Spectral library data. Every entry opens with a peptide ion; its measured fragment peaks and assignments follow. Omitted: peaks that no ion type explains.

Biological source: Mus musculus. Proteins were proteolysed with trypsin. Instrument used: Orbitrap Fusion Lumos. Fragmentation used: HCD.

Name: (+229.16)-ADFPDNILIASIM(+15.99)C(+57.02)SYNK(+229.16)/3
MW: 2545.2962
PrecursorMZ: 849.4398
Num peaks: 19
120.0807 39 F immonium
136.0754 15 Y immonium
230.1700 77 whole tag
376.2757 79 y1
416.2343 22 b2
490.3188 25 y2
563.3029 35 b3
653.3825 18 y3
740.4138 30 y4
775.3825 29 b5
889.4252 100 b6
900.4450 22 y5
974.5134 14 a7
983.4808 27 y6-64
1002.5090 49 b7
1115.5913 26 b8
1116.5953 28 b8 iso1
1183.5958 17 y8-64
1368.7310 12 b11-18
Confidence: near certain

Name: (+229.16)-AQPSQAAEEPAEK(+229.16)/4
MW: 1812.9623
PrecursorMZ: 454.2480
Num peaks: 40
141.1022 5 internal-PA-28
143.0815 5 internal-AA
169.0972 4 internal-PA
172.1081 2 internal-QA-28
173.0920 4 internal-AE-28
200.1031 3 internal-QA
201.0871 11 internal-AE
230.1702 19 whole tag
241.0819 7 internal-EE-18
244.1575 3 y2-18^2+
259.0926 6 internal-EE
272.1244 3 internal-AAE
273.2126 5 a1
295.1403 3 internal-QPS-18
301.2075 25 b1
313.1508 3 internal-QPS
330.1299 3 internal-AEE
337.2081 7 y4^2+
376.2761 49 y1
401.2712 12 a2
412.2397 8 b2-17
429.2663 100 b2
487.3082 13 y2-18
505.3187 61 y2
558.3449 4 y3-18
576.3557 35 y3
585.3562 4 a4
595.3405 20 b4-18
613.3508 14 b4
673.4084 39 y4
713.4146 4 a5
723.3990 4 b5-18
741.4092 21 b5
784.4440 5 y5-18
795.4210 2 b6-17
802.4514 3 y5
812.4462 14 b6
866.4591 2 b7-17
883.4832 8 b7
1012.5252 4 b8
Confidence: near certain

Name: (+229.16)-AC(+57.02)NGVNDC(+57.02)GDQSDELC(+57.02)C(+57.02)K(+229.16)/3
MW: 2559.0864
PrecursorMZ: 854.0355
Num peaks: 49
133.0428 10 C(cam) immonium
203.0662 4 internal-SD
218.0593 4 internal-C(+57.02)G
230.0770 7 internal-ND
230.1699 30 whole tag
244.0923 4 internal-DQ
245.0766 6 internal-DE
273.2122 4 a1
276.0648 4 internal-DC(+57.02)
301.2072 12 b1
314.0983 4 internal-SDE-18
332.1079 6 internal-SDE
333.0862 11 internal-DC(+57.02)G
348.6720 6 y3^2+
376.2756 35 y1
390.1078 5 internal-NDC(+57.02)
433.2434 4 a2
448.1127 4 internal-DC(+57.02)GD
461.2378 14 b2
536.3063 63 y2
547.2857 6 a3
575.2809 24 b3
604.3077 7 a4
632.3022 65 b4
696.3368 100 y3
703.3758 44 a5
714.3442 8 b5-17
731.3707 75 b5
809.4207 49 y4
817.4194 4 a6
828.3870 4 b6-17
845.4134 37 b6
920.4525 15 y5-18
938.4630 26 y5
943.4132 7 b7-17
960.4402 65 b7
1053.4899 35 y6
1092.4761 13 a8
1120.4708 21 b8
1122.5103 5 y7-18
1140.5220 33 y7
1177.4915 10 b9
1251.5547 9 y8-17
1268.5789 7 y8
1275.4913 8 b10-17
1292.5189 38 b10
1420.5762 6 b11
1440.6285 5 y10
1622.6360 4 b13
Confidence: near certain